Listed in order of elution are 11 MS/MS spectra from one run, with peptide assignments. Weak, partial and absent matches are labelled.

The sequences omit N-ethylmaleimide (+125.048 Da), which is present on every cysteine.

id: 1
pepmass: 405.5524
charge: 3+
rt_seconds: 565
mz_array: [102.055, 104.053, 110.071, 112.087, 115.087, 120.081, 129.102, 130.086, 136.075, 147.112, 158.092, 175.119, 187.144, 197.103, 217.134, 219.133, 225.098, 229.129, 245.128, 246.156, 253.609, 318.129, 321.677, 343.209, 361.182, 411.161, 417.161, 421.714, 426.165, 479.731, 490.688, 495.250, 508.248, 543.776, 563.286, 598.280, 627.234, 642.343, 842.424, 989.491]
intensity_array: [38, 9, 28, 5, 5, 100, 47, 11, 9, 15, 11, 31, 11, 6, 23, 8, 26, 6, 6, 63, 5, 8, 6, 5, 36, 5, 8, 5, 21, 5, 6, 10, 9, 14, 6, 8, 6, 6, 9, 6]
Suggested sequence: KPFAEHW[Oxidation]RK (prob. 70%)
Ion assignments: 147.112 -> y1 | 642.343 -> y4 | 321.677 -> y4++ | 842.424 -> y6 | 421.714 -> y6++ | 989.491 -> y7 | 495.250 -> y7++ | 543.776 -> y8++ | 129.102 -> y1-H2O | 130.086 -> y1-NH3 | 102.055 -> imm. E | 110.071 -> imm. H | 112.087 -> imm. R-NH3 | 120.081 -> imm. F

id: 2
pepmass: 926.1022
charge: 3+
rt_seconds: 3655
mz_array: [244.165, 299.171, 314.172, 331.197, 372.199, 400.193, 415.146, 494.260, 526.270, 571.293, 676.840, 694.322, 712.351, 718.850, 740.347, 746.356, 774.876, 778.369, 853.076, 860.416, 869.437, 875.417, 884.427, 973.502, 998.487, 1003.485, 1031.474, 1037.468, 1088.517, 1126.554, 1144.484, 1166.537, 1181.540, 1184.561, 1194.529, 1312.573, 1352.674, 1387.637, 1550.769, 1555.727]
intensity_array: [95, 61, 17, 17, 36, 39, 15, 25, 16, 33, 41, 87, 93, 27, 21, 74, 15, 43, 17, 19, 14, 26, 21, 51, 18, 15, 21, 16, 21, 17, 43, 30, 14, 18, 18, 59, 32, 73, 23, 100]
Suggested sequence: not identified

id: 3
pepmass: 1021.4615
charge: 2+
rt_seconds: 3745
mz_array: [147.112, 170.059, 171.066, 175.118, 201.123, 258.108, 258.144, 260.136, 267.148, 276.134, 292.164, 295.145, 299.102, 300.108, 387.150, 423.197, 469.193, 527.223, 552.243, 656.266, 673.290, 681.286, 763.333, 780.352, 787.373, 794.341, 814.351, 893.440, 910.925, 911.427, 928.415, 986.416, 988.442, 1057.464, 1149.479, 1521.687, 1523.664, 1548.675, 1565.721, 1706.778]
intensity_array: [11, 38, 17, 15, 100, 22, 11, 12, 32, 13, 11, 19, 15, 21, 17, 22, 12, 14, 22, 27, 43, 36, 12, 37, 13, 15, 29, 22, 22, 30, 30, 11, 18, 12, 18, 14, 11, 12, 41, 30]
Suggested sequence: FFQEEVIPYHEEW[Dioxidation]EK (prob. 90%)
Mods: dioxidation on W13
Protein: Long-chain specific acyl-CoA dehydrogenase, mitochondrial (Acadl, P15650)
Location: 67-81
Organism: Rattus norvegicus
Order taken from the database: P8-E12, W13-E14
Ion assignments: 147.112 -> y1 | 1149.479 -> y8 | 295.145 -> b2 | 423.197 -> b3 | 552.243 -> b4 | 681.286 -> b5 | 780.352 -> b6 | 893.440 -> b7 | 1548.675 -> b12 | 258.144 -> y2-H2O | 763.333 -> b6-NH3 | 267.148 -> a2 | 387.150 -> internal QEE | 527.223 -> internal PYHE | 656.266 -> internal PYHEE

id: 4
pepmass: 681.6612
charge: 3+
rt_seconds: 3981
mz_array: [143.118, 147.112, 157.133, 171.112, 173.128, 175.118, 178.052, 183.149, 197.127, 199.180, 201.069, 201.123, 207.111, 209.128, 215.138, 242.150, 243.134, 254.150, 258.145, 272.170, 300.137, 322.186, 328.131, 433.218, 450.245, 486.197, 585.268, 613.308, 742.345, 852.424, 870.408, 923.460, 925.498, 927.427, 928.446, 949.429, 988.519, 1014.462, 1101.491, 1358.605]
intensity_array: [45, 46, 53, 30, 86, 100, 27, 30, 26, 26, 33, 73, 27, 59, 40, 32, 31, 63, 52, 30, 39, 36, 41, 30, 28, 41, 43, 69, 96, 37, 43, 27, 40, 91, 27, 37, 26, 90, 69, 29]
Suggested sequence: VCSAVVSGLSSGQEYQFR as its M+1 isotope (prob. 99%)
Mods: only the fixed ones
Protein: Titin (Ttn, A0A8I5ZUN3)
Location: 24592-24609
Organism: Rattus norvegicus
Order taken from the database: V1-C2, S3-A4, V6-L9
Ion assignments: 175.118 -> y1 | 322.186 -> y2 | 450.245 -> y3 | 613.308 -> y4 | 742.345 -> y5 | 870.408 -> y6 | 927.427 -> y7 | 1014.462 -> y8 | 1101.491 -> y9 | 328.131 -> b2 | 486.197 -> b4 | 585.268 -> b5 | 433.218 -> y3-NH3 | 923.460 -> b9-H2O | 300.137 -> a2 | 143.118 -> internal AV-CO | 171.112 -> internal AV | 173.128 -> internal LS-CO | 201.123 -> internal LS | 258.145 -> internal SAV

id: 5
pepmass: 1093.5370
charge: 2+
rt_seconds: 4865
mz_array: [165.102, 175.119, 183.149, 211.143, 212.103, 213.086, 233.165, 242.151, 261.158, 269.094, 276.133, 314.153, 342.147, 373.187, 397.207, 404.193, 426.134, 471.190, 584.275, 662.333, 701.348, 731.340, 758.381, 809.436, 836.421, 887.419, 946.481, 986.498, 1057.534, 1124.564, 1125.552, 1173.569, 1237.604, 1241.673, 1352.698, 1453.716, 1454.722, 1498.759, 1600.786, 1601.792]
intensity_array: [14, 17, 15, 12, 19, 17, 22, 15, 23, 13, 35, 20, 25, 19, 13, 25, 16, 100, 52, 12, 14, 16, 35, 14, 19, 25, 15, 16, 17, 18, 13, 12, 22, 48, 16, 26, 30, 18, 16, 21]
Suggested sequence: CLELFSELAEDKENYKK as its M+2 isotope (prob. 90%)
Mods: only the fixed ones
Protein: Heat shock protein HSP 90-beta (Hsp90ab1, P34058)
Location: 412-428
Organism: Rattus norvegicus
Order taken from the database: C1-L2, S6-L8, A9-K17
Ion assignments: 1124.564 -> y9 | 1453.716 -> y12 | 1600.786 -> y13 | 342.147 -> b2 | 471.190 -> b3 | 584.275 -> b4 | 731.340 -> b5 | 314.153 -> a2 | 1454.722 -> y12 isotope | 1601.792 -> y13 isotope

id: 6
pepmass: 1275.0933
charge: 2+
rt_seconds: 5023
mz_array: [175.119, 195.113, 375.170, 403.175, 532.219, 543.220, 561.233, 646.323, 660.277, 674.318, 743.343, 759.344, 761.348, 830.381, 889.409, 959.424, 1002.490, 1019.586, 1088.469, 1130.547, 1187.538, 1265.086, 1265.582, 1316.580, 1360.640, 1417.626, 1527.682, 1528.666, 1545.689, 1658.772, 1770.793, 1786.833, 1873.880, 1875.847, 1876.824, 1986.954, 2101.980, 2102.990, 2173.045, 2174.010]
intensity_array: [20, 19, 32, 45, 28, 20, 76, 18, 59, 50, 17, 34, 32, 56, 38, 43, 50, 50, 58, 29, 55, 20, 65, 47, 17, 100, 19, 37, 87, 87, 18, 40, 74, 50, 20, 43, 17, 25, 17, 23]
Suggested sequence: KMDADLSQLQTEVEEAVQECR as its M+2 isotope (prob. 99%)
Mods: only the fixed ones
Order taken from the database: K1-D3
Ion assignments: 175.119 -> y1 | 403.175 -> y2 | 532.219 -> y3 | 660.277 -> y4 | 759.344 -> y5 | 830.381 -> y6 | 959.424 -> y7 | 1088.469 -> y8 | 1187.538 -> y9 | 1316.580 -> y10 | 1417.626 -> y11 | 1545.689 -> y12 | 1658.772 -> y13 | 1786.833 -> y14 | 1873.880 -> y15 | 1986.954 -> y16 | 2101.980 -> y17 | 375.170 -> b3 | 561.233 -> b5 | 674.318 -> b6 | 761.348 -> b7 | 889.409 -> b8 | 1002.490 -> b9 | 1130.547 -> b10 | 1360.640 -> b12 | 1527.682 -> y12-H2O | 1528.666 -> y12-NH3 | 543.220 -> b5-H2O | 743.343 -> b7-H2O | 646.323 -> a6 | 1265.086 -> parent-H2O++ | 1265.582 -> parent-NH3++ | 2102.990 -> y17 isotope

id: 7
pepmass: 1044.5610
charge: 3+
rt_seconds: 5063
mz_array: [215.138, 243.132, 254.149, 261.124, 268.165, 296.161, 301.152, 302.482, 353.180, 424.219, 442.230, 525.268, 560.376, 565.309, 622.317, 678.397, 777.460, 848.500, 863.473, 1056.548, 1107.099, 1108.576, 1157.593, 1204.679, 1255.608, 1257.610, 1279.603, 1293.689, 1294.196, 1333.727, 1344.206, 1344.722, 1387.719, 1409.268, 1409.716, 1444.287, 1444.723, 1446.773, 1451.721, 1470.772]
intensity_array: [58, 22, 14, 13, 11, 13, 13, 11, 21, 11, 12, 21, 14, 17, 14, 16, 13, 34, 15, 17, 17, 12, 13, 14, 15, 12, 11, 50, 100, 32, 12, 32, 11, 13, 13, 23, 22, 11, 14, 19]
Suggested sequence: EIAGATPYITAAEEKLHSMIVDLDSVVKK as its M+3 isotope (prob. 90%)
Mods: none
Protein: MICOS complex subunit Mic60 (Immt, Q3KR86)
Location: 268-296
Organism: Rattus norvegicus
Order taken from the database: E1-I2, A3-A5, P7-I9, A11-L16, S18-D24, S25-K29
Ion assignments: 560.376 -> y5 | 1333.727 -> y12 | 1470.772 -> y13 | 1056.548 -> y19++ | 1107.099 -> y20++ | 1293.689 -> y23++ | 1344.206 -> y24++ | 243.132 -> b2 | 442.230 -> b5 | 296.161 -> b3-H2O | 353.180 -> b4-H2O | 424.219 -> b5-H2O | 525.268 -> b6-H2O | 622.317 -> b7-H2O | 215.138 -> a2 | 1294.196 -> y23++ isotope

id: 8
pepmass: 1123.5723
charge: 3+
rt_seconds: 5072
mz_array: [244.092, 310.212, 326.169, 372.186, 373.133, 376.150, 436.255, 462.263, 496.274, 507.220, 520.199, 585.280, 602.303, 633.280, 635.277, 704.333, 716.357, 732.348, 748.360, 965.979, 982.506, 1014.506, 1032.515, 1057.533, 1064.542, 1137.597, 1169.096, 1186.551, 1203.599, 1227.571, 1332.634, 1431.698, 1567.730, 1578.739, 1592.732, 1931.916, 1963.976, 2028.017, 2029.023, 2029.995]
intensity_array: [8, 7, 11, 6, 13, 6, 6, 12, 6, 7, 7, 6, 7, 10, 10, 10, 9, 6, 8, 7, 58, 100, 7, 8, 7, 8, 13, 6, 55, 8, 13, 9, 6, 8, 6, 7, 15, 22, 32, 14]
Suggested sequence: LVDQEFLADPLVPPQLTIKDFYM[Oxidation]TDSISR as its M+1 isotope (prob. 70%)
Ion assignments: 462.263 -> y4 | 1592.732 -> y13 | 965.979 -> y16++ | 2028.017 -> y17 | 1014.506 -> y17++ | 1169.096 -> y20++ | 585.280 -> b5 | 732.348 -> b6 | 982.506 -> y17-CH4SO++ | 326.169 -> internal DPL | 373.133 -> internal DQE | 520.199 -> internal DQEF | 2029.023 -> y17 isotope

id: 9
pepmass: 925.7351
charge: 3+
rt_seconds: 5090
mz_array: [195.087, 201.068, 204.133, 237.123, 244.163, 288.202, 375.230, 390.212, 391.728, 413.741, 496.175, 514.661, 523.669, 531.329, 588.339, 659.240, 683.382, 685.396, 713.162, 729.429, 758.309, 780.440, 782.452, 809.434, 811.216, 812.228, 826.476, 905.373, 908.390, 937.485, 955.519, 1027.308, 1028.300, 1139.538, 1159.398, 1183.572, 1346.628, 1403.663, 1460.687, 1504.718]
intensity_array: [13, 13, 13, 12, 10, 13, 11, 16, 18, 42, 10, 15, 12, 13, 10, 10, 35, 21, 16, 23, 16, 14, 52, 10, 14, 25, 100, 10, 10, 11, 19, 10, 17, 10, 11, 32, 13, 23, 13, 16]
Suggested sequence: unknown

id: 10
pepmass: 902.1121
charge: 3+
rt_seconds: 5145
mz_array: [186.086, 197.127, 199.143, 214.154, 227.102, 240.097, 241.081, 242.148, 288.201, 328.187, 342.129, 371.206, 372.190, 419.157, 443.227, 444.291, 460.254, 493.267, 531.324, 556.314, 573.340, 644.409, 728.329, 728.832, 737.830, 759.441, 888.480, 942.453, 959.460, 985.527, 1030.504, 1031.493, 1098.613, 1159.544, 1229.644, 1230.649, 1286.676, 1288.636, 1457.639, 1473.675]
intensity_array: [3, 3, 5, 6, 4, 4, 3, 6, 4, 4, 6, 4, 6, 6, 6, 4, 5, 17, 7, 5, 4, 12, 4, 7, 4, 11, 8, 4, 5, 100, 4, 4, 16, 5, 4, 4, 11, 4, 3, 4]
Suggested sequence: QLFALSCAAEEQGMLPEDLSGVIR as its M+2 isotope (prob. 95%)
Mods: only the fixed ones
Protein: Guanine nucleotide-binding protein G(i) subunit alpha-2 (Gnai2, P04897)
Location: 106-129
Organism: Rattus norvegicus
Order taken from the database: Q1-L2, F3-A4, S6-A8, E11-Q12, G21-V22, I23-R24
Ion assignments: 288.201 -> y2 | 444.291 -> y4 | 531.324 -> y5 | 644.409 -> y6 | 759.441 -> y7 | 888.480 -> y8 | 985.527 -> y9 | 493.267 -> y9++ | 1098.613 -> y10 | 1229.644 -> y11 | 1286.676 -> y12 | 242.148 -> b2 | 460.254 -> b4 | 573.340 -> b5 | 959.460 -> b8 | 1030.504 -> b9 | 1159.544 -> b10 | 1473.675 -> b13 | 371.206 -> b3-H2O | 372.190 -> b3-NH3 | 443.227 -> b4-NH3 | 556.314 -> b5-NH3 | 214.154 -> a2 | 186.086 -> internal QG | 227.102 -> internal PE | 342.129 -> internal PED | 1230.649 -> y11 isotope

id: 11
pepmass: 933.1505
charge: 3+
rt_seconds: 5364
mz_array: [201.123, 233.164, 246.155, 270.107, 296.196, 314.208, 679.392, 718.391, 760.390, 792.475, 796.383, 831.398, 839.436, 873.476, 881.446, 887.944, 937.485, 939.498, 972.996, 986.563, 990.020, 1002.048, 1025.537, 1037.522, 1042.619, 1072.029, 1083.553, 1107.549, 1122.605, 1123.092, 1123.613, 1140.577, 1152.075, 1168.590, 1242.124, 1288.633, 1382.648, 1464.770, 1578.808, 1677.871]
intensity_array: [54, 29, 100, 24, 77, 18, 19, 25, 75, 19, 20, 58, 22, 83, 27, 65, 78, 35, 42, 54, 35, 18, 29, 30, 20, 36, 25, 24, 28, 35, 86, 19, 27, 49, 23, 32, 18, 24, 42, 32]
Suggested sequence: ISLFGNDATSIVNCLHILGQTLDAR as its M+1 isotope (prob. 99%)
Mods: only the fixed ones
Protein: Ryanodine receptor 2 (Ryr2, B0LPN4)
Location: 3011-3035
Organism: Rattus norvegicus
Order taken from the database: I1-S2, G5-D7, S10-I11, C14-L15, G19-D23, A24-R25
Ion assignments: 246.155 -> y2 | 760.390 -> y7 | 873.476 -> y8 | 986.563 -> y9 | 1123.613 -> y10 | 1464.770 -> y12 | 1578.808 -> y13 | 1677.871 -> y14 | 839.436 -> y14++ | 939.498 -> y16++ | 990.020 -> y17++ | 1025.537 -> y18++ | 1168.590 -> y21++ | 1242.124 -> y22++ | 201.123 -> b2 | 314.208 -> b3 | 296.196 -> b3-H2O

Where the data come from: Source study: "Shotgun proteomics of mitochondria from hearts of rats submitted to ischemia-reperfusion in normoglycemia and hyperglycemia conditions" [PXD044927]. Organism(s): Rattus norvegicus. Study of how hyperglycemia affects heart sensitivity to ischemia-reperfusion. Isolated rat hearts were perfused ex vivo with normoglycemic or hyperglycemic Krebs-Henseleit buffer and submitted to ischemia-reperfusion, and cardiac mitochondria were analysed by label-free shotgun proteomics. Sample conditions: material: cardiac mitochondria; treatment: ex vivo ischemia-reperfusion; medium: hyperglycemic Krebs-Henseleit buffer. The peptides result from digestion with trypsin. MS used: Q Exactive HF.